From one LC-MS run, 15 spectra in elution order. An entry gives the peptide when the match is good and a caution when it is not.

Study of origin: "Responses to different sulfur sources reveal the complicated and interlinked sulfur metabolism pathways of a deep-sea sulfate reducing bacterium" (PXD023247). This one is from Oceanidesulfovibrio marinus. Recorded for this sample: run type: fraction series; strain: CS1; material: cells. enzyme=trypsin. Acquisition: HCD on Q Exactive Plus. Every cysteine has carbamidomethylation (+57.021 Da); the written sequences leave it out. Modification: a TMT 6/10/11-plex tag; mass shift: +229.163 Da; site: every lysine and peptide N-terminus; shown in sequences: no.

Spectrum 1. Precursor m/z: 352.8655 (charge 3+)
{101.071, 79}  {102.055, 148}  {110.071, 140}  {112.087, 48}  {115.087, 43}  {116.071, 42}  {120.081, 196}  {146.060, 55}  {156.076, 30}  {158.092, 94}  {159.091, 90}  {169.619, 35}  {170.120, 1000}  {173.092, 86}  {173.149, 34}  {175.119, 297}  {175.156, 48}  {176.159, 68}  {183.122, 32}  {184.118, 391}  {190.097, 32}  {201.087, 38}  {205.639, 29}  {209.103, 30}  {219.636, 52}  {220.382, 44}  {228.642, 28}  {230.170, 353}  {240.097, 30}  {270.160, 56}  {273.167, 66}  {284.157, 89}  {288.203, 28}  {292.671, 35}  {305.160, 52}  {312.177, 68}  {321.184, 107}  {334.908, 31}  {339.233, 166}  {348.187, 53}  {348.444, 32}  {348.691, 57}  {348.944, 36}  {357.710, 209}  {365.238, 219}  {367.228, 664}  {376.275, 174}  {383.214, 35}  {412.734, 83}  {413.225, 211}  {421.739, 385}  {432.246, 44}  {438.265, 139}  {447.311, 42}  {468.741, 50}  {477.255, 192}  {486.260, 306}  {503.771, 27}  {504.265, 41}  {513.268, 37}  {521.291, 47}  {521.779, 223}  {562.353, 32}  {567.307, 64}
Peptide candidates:
1) MALEAHR 75%
Precursor neutral mass: 1055.575 Da
Peak identities: 175.12 y1, 312.18 y2, 383.21 y3, 348.69 y6^2, 432.25 b2, 158.09 y1-NH3, 102.06 immonium E, 110.07 immonium H, 112.09 immonium R-NH3, 230.17 cleaved tag

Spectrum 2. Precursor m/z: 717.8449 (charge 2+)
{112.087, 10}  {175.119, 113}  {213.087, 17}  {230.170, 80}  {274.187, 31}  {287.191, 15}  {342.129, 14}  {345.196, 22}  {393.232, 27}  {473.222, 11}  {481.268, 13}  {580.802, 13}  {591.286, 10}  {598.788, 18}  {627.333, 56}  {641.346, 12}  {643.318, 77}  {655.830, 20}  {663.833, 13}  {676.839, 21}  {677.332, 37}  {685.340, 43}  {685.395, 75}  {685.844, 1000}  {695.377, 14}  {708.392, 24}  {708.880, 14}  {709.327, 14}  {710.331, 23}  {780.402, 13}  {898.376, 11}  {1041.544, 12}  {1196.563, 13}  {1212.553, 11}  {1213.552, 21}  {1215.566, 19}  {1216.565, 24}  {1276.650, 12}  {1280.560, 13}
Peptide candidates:
1) GM[Oxidation]CIHTWER 90%
Monoisotopic mass: 1433.6747 Da | Bond coverage: 4 of 8 | Precursor neutral mass: 1433.675 Da | Residues whose order the peaks leave open: M2-H5, W7-E8
Peak identities: 175.12 y1, 591.29 y4, 287.19 b1, 473.22 b6^2, 710.33 y5-H2O, 780.40 b5-CH4SO, 685.84 precursor-CH4SO^2, 709.33 precursor-NH3^2, 112.09 immonium R-NH3, 230.17 cleaved tag

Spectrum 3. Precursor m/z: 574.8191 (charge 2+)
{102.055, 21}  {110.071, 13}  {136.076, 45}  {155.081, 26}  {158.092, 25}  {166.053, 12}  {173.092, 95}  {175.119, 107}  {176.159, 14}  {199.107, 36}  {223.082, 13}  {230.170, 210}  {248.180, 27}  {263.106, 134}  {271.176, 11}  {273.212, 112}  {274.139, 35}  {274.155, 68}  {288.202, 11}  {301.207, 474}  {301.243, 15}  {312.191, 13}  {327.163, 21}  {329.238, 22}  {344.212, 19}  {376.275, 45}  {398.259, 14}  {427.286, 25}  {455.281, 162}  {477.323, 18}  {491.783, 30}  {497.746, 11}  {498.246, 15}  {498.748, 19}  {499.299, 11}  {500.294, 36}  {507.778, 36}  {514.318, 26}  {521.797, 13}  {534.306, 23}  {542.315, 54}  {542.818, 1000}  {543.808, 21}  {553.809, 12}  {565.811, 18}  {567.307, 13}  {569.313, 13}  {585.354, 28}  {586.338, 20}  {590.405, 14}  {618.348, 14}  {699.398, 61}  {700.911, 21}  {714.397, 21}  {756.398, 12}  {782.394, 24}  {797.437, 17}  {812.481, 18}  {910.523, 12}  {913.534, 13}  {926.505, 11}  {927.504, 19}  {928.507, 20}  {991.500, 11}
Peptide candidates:
1) VQEQM[Oxidation]LR 90%
Monoisotopic mass: 1147.6222 Da | Bond coverage: 5 of 6 | Precursor neutral mass: 1147.624 Da | Residues whose order the peaks leave open: Q2-E3
Peak identities: 175.12 y1, 288.20 y2, 329.24 b1, 586.34 b3, 714.40 b4, 158.09 y1-NH3, 271.18 y2-NH3, 499.30 y4-CH4SO, 756.40 y6-CH4SO, 569.31 b3-NH3, 797.44 b5-CH4SO, 910.52 b6-CH4SO, 301.24 a1, 542.82 precursor-CH4SO^2, 565.81 precursor-H2O^2, 102.06 immonium E, 230.17 cleaved tag

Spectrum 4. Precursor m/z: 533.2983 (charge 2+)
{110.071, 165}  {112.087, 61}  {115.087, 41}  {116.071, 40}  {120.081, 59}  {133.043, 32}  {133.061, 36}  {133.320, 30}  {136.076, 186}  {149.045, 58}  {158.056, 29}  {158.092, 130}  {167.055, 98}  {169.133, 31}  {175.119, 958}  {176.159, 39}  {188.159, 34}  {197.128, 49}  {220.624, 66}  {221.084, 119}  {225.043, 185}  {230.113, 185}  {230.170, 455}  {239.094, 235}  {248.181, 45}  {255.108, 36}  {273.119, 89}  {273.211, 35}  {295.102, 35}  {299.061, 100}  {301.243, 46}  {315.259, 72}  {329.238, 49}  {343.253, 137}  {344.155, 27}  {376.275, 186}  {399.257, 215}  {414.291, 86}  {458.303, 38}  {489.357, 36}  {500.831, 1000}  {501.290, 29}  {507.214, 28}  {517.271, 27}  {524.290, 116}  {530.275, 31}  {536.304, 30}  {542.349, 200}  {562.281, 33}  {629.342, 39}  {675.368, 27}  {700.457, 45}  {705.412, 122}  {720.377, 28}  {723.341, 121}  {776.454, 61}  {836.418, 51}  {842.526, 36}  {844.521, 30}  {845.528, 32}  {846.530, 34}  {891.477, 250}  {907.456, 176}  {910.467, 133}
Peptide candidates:
1) LAQYADR 99%
Monoisotopic mass: 1064.5817 Da | Bond coverage: 6 of 6 | Precursor neutral mass: 1064.582 Da | Residues whose order the peaks leave open: none
Peak identities: 175.12 y1, 723.34 y6, 343.25 b1, 414.29 b2, 542.35 b3, 705.41 b4, 776.45 b5, 891.48 b6, 158.09 y1-NH3, 273.12 y2-NH3, 344.16 y3-NH3, 507.21 y4-NH3, 315.26 a1, 524.29 precursor-H2O^2, 112.09 immonium R-NH3, 136.08 immonium Y, 230.17 cleaved tag

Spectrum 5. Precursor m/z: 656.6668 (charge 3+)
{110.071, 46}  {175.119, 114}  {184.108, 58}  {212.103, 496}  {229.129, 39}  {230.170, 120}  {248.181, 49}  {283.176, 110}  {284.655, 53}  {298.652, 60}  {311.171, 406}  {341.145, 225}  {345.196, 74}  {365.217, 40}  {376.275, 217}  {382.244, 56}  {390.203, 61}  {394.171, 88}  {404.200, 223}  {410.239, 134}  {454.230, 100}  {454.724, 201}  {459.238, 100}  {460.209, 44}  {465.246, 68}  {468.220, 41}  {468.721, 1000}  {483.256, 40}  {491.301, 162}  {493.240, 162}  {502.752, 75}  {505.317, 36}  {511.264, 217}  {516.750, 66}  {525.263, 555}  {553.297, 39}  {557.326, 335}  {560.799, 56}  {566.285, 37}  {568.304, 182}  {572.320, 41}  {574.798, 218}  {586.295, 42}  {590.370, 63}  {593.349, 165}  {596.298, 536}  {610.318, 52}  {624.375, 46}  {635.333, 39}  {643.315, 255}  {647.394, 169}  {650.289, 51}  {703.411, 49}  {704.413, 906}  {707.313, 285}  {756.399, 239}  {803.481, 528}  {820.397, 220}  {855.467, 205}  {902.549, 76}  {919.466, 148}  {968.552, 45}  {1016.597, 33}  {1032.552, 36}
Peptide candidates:
1) DNHPNEIVLGGEM[Oxidation]AAR 99%
Monoisotopic mass: 1966.9734 Da | Bond coverage: 10 of 15 | Precursor neutral mass: 1966.979 Da | Residues whose order the peaks leave open: P4-N5, G11-A15
Peak identities: 175.12 y1, 650.29 y6, 707.31 y7, 820.40 y8, 919.47 y9, 1032.55 y10, 345.20 b1, 459.24 b2, 596.30 b3, 298.65 b3^2, 404.20 b5^2, 468.72 b6^2, 525.26 b7^2, 574.80 b8^2, 229.13 y2-NH3, 586.30 y6-CH4SO, 643.32 y7-CH4SO, 756.40 y8-CH4SO, 855.47 y9-CH4SO, 968.55 y10-CH4SO, 460.21 b6-NH3^2, 516.75 b7-NH3^2, 566.29 b8-NH3^2, 568.30 a3, 635.33 precursor-CH4SO^3, 341.15 int(PNE), 454.23 int(PNEI), 553.30 int(PNEIV), 110.07 immonium H, 230.17 cleaved tag

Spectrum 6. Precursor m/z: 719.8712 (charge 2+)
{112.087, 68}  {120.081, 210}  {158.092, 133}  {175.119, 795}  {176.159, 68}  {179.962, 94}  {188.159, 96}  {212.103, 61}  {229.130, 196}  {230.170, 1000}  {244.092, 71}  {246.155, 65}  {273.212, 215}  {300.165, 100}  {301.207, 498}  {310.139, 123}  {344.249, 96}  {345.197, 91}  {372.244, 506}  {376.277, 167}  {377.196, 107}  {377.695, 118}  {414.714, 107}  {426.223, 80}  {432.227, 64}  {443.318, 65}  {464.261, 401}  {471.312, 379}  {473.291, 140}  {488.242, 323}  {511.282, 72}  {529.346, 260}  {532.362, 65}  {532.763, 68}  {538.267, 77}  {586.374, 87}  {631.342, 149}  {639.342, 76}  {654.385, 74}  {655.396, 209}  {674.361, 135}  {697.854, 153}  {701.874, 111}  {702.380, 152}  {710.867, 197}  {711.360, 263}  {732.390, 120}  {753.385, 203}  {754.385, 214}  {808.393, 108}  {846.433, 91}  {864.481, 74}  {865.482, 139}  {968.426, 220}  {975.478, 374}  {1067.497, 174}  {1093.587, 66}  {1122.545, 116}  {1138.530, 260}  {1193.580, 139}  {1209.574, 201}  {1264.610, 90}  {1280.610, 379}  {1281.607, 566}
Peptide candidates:
1) AAVCTNEFAAR 99%
Monoisotopic mass: 1437.7237 Da | Bond coverage: 10 of 10 | Precursor neutral mass: 1437.728 Da | Residues whose order the peaks leave open: none
Peak identities: 175.12 y1, 246.16 y2, 464.26 y4, 808.39 y7, 968.43 y8, 1067.50 y9, 1138.53 y10, 301.21 b1, 372.24 b2, 471.31 b3, 631.34 b4, 732.39 b5, 846.43 b6, 975.48 b7, 1122.55 b8, 1193.58 b9, 1264.61 b10, 158.09 y1-NH3, 229.13 y2-NH3, 300.17 y3-NH3, 273.21 a1, 344.25 a2, 443.32 a3, 710.87 precursor-H2O^2, 711.36 precursor-NH3^2, 244.09 int(NE), 112.09 immonium R-NH3, 120.08 immonium F, 230.17 cleaved tag
Apparently also in the isolation window: GSHQNPPDLNPNNYK (3+, m/z 718.38): 376.28 y1, 511.28 b3, 639.34 b4, 753.39 b5, 864.48 y5

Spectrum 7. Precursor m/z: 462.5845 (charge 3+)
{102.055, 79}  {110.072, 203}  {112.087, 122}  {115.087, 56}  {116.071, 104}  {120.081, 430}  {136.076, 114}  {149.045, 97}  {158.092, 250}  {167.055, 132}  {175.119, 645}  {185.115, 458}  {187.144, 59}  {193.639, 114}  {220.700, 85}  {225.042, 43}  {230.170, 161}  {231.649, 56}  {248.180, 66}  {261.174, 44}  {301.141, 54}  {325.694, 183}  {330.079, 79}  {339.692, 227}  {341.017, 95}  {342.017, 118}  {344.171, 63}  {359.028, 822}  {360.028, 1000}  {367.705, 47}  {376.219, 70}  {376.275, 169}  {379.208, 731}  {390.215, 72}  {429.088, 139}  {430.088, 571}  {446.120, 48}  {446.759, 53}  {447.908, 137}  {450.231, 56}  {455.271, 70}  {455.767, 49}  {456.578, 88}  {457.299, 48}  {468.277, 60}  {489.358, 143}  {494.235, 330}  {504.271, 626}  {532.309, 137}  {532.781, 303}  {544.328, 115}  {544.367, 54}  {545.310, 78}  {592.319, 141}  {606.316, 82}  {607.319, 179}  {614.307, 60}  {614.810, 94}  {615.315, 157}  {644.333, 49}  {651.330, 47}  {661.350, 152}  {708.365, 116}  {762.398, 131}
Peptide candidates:
1) RYETLDGFR 99%
Monoisotopic mass: 1384.7302 Da | Bond coverage: 7 of 8 | Precursor neutral mass: 1384.732 Da | Residues whose order the peaks leave open: Y2-E3
Peak identities: 175.12 y1, 379.21 y3, 494.24 y4, 607.32 y5, 708.37 y6, 193.64 b1^2, 339.69 b3^2, 390.22 b4^2, 446.76 b5^2, 504.27 b6^2, 532.78 b7^2, 606.32 b8^2, 158.09 y1-NH3, 532.31 b2-NH3, 661.35 b3-NH3, 762.40 b4-NH3, 456.58 precursor-H2O^3, 102.06 immonium E, 112.09 immonium R-NH3, 120.08 immonium F, 136.08 immonium Y, 230.17 cleaved tag

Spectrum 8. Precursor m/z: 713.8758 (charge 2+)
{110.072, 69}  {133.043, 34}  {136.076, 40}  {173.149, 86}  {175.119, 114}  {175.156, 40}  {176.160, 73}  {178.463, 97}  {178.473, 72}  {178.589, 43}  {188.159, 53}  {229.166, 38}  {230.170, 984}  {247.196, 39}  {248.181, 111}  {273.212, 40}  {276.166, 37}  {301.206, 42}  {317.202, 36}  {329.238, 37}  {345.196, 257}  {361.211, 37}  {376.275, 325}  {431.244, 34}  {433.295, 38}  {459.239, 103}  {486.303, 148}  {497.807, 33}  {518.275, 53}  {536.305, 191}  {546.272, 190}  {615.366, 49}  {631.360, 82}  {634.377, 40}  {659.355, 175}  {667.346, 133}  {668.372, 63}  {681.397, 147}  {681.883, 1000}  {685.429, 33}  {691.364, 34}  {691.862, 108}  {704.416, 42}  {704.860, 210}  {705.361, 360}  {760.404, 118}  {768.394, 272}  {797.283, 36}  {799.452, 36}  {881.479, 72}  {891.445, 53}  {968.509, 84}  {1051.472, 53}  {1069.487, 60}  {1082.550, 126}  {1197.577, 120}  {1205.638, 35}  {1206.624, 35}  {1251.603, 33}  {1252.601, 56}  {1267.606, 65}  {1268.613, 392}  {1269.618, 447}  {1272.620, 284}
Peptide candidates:
1) DNSITMCK 99%
Monoisotopic mass: 1425.7362 Da | Bond coverage: 7 of 7 | Precursor neutral mass: 1425.737 Da | Residues whose order the peaks leave open: none
Peak identities: 376.28 y1, 536.31 y2, 667.35 y3, 768.39 y4, 881.48 y5, 968.51 y6, 1082.55 y7, 345.20 b1, 459.24 b2, 546.27 b3, 659.36 b4, 760.40 b5, 891.45 b6, 1051.47 b7, 317.20 a1, 431.24 a2, 518.28 a3, 631.36 a4, 705.36 precursor-NH3^2, 133.04 immonium C(cam), 230.17 cleaved tag

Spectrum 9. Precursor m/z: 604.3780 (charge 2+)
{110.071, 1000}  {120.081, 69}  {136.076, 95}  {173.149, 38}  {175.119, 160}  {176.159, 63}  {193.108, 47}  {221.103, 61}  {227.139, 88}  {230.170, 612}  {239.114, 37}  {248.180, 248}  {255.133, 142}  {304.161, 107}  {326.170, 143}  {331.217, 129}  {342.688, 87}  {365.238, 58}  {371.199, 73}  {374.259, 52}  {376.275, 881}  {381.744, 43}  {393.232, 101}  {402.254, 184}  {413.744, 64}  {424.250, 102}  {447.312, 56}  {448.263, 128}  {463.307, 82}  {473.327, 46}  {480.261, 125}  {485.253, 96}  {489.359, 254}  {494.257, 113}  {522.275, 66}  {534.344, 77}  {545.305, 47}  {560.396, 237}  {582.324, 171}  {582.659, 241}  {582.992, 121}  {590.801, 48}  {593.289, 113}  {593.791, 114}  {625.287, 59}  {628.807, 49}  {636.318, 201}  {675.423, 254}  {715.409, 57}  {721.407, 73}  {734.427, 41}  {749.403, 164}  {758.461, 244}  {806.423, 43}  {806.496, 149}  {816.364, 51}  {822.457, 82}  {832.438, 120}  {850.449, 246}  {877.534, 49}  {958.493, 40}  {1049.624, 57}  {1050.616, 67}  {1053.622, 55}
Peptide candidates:
1) TAPFVSK 95%
Monoisotopic mass: 1206.7378 Da | Bond coverage: 4 of 6 | Precursor neutral mass: 1206.741 Da | Residues whose order the peaks leave open: P3-V5
Peak identities: 376.28 y1, 463.31 y2, 806.50 y5, 877.53 y6, 331.22 b1, 402.25 b2, 374.26 a2, 120.08 immonium F, 230.17 cleaved tag
Apparently also in the isolation window: YENLTHM[Oxidation]DALK (3+, m/z 603.66): 489.36 y2, 522.28 b2, 560.40 y3, 636.32 b3, 675.42 y4, 749.40 b4, 822.46 y5, 850.45 b5

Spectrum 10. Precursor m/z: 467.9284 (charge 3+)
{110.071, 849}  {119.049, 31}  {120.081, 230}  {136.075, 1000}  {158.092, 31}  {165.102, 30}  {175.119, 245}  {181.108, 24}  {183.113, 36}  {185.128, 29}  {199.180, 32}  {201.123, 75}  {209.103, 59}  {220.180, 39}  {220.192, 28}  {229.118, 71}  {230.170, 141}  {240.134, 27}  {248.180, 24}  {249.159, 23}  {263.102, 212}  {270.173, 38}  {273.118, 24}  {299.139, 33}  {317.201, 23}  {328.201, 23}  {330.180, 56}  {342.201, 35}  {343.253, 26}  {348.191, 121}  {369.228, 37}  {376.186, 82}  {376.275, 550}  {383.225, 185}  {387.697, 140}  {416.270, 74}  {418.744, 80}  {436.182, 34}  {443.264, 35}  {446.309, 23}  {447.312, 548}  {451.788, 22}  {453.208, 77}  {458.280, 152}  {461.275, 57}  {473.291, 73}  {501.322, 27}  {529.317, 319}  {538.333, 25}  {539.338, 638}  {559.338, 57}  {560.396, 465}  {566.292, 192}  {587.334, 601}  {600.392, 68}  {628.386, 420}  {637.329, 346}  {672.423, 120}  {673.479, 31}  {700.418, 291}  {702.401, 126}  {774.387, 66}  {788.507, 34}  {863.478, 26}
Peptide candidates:
1) LDAVHAIYDR 99%
Monoisotopic mass: 1400.7615 Da | Bond coverage: 8 of 9 | Precursor neutral mass: 1400.763 Da | Residues whose order the peaks leave open: Y8-D9
Peak identities: 175.12 y1, 453.21 y3, 566.29 y4, 637.33 y5, 774.39 y6, 387.70 y6^2, 343.25 b1, 458.28 b2, 529.32 b3, 628.39 b4, 383.23 b5^2, 418.74 b6^2, 158.09 y1-NH3, 273.12 y2-NH3, 436.18 y3-NH3, 501.32 a3, 600.39 a4, 181.11 int(HA-CO), 185.13 int(AI), 209.10 int(HA), 348.19 int(AIY), 110.07 immonium H, 136.08 immonium Y, 230.17 cleaved tag

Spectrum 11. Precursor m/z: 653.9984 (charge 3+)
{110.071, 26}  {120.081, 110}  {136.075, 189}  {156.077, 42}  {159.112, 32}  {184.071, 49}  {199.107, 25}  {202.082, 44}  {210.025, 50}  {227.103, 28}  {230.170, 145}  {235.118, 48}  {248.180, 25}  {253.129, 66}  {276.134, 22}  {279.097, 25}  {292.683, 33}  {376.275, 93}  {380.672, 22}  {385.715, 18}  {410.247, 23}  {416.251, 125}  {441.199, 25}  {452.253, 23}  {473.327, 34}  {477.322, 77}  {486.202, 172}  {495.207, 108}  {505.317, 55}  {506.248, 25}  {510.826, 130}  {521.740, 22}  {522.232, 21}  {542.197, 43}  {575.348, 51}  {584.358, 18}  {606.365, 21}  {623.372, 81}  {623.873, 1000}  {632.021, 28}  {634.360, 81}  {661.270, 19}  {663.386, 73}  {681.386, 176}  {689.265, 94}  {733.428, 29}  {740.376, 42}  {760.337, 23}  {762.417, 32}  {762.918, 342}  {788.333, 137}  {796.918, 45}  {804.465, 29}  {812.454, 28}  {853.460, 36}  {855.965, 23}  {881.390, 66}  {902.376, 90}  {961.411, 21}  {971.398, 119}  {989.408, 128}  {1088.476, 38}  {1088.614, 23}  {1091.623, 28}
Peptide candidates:
1) M[Oxidation]EPYDFQAVEEK 90%
Monoisotopic mass: 1958.9701 Da | Bond coverage: 7 of 11 | Precursor neutral mass: 1958.973 Da | Residues whose order the peaks leave open: M1-E2, P3-D5, F6-Q7
Peak identities: 376.28 y1, 505.32 y2, 634.36 y3, 733.43 y4, 804.47 y5, 506.25 b2, 881.39 b5, 120.08 immonium F, 136.08 immonium Y, 230.17 cleaved tag

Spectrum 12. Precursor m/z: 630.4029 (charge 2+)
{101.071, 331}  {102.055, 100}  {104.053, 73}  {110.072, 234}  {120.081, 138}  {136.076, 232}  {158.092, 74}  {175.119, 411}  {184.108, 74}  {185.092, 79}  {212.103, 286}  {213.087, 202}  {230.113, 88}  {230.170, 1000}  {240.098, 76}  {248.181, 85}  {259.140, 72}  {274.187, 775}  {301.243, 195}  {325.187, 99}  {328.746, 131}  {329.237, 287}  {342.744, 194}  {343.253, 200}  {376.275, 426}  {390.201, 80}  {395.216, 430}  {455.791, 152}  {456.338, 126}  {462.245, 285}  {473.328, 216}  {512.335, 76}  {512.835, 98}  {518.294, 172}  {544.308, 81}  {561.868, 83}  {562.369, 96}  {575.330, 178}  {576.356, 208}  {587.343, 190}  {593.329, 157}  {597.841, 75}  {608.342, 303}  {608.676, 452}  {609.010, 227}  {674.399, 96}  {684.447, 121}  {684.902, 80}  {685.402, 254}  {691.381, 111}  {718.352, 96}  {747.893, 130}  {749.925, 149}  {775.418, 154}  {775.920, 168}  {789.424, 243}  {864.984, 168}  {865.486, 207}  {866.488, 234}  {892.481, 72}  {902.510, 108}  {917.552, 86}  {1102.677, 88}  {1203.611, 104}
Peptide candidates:
1) LLIDAEK 90%
Monoisotopic mass: 1258.7902 Da | Bond coverage: 5 of 6 | Precursor neutral mass: 1258.791 Da | Residues whose order the peaks leave open: A5-E6
Peak identities: 376.28 y1, 576.36 y3, 691.38 y4, 917.55 y6, 343.25 b1, 456.34 b2, 684.45 b4, 102.06 immonium E, 230.17 cleaved tag

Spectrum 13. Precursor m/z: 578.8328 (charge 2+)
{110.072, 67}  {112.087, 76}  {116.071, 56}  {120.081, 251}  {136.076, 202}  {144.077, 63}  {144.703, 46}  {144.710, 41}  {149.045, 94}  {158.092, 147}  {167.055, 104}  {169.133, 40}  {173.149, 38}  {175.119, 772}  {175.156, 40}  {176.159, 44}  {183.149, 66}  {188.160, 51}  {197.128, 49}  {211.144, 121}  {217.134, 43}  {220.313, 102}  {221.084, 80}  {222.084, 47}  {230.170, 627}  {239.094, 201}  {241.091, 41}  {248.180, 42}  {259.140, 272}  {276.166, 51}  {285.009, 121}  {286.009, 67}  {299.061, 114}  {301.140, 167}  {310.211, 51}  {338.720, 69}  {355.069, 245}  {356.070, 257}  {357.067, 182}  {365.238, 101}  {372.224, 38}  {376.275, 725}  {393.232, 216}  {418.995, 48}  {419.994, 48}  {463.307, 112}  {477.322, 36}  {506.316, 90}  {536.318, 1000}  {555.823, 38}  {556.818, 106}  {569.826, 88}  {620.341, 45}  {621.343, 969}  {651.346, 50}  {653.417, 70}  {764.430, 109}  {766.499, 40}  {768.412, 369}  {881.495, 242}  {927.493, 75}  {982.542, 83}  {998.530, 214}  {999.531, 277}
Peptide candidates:
1) YLDFLTR 99%
Monoisotopic mass: 1155.6491 Da | Bond coverage: 6 of 6 | Precursor neutral mass: 1155.651 Da | Residues whose order the peaks leave open: none
Peak identities: 175.12 y1, 276.17 y2, 536.32 y4, 651.35 y5, 764.43 y6, 393.23 b1, 506.32 b2, 621.34 b3, 768.41 b4, 881.50 b5, 982.54 b6, 158.09 y1-NH3, 259.14 y2-NH3, 372.22 y3-NH3, 365.24 a1, 569.83 precursor-H2O^2, 112.09 immonium R-NH3, 120.08 immonium F, 136.08 immonium Y, 230.17 cleaved tag

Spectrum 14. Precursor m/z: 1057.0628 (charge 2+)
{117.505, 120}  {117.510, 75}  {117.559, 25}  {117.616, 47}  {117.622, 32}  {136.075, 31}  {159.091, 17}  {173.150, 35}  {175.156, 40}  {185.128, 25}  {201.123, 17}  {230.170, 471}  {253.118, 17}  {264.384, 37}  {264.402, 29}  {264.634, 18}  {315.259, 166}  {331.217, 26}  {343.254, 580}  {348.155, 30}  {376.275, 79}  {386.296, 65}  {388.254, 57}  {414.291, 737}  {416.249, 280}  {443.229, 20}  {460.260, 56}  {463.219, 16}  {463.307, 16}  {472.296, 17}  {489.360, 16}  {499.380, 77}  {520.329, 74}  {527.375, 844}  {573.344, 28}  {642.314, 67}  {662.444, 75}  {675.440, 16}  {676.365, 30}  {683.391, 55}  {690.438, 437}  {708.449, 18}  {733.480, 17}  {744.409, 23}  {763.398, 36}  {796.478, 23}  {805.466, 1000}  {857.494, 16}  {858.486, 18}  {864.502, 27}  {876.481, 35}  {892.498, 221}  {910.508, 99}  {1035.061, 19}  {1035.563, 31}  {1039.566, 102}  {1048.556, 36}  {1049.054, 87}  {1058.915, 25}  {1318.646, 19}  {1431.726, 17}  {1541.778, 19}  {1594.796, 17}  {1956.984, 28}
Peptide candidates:
1) TELGNLCNWLYGSK 90%
Monoisotopic mass: 2112.1080 Da | Bond coverage: 10 of 13 | Precursor neutral mass: 2112.111 Da | Residues whose order the peaks leave open: G4-N5, C7-W9
Peak identities: 376.28 y1, 463.31 y2, 520.33 y3, 683.39 y4, 796.48 y5, 331.22 b1, 460.26 b2, 573.34 b3, 744.41 b5, 857.49 b6, 1048.56 precursor-NH3^2, 136.08 immonium Y, 159.09 immonium W, 230.17 cleaved tag, 1049.05 precursor-NH3^2 M+1

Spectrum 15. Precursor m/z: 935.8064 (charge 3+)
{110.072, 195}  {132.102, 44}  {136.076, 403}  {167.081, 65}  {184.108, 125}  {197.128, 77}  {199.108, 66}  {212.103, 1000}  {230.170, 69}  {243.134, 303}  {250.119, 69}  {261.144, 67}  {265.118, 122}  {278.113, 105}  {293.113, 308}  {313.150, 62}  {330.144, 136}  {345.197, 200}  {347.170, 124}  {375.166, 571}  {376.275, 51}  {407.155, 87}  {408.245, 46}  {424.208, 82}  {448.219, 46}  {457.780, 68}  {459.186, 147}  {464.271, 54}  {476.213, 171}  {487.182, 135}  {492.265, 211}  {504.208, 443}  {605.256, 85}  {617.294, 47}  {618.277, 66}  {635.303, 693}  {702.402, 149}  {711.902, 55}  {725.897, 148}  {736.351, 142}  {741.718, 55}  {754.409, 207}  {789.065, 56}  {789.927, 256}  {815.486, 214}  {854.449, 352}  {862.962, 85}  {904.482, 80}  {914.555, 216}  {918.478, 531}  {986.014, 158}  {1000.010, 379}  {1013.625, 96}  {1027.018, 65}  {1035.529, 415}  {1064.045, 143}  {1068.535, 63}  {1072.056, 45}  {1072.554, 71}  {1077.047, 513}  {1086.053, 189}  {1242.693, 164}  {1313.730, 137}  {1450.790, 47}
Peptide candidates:
1) DFPLLVVNDAHGAEQYATPNYEL 99%
Monoisotopic mass: 2804.3860 Da | Bond coverage: 19 of 22 | Precursor neutral mass: 2804.397 Da | Residues whose order the peaks leave open: P3-L4, N8-D9, P19-N20
Peak identities: 132.10 y1, 261.14 y2, 424.21 y3, 635.30 y5, 736.35 y6, 345.20 b1, 492.27 b2, 702.40 b4, 815.49 b5, 914.56 b6, 1013.63 b7, 1242.69 b9, 1313.73 b10, 1450.79 b11, 725.90 b11^2, 754.41 b12^2, 789.93 b13^2, 854.45 b14^2, 918.48 b15^2, 1000.01 b16^2, 1035.53 b17^2, 1086.05 b18^2, 243.13 y2-H2O, 617.29 y5-H2O, 618.28 y5-NH3, 1027.02 b17-NH3^2, 1077.05 b18-H2O^2, 464.27 a2, 184.11 int(PN-CO), 199.11 int(TP), 212.10 int(PN), 250.12 int(NY-CO), 265.12 int(YE-CO), 278.11 int(NY), 293.11 int(YE), 313.15 int(TPN), 375.17 int(PNY), 407.16 int(NYE), 476.21 int(TPNY), 504.21 int(PNYE), 110.07 immonium H, 136.08 immonium Y, 230.17 cleaved tag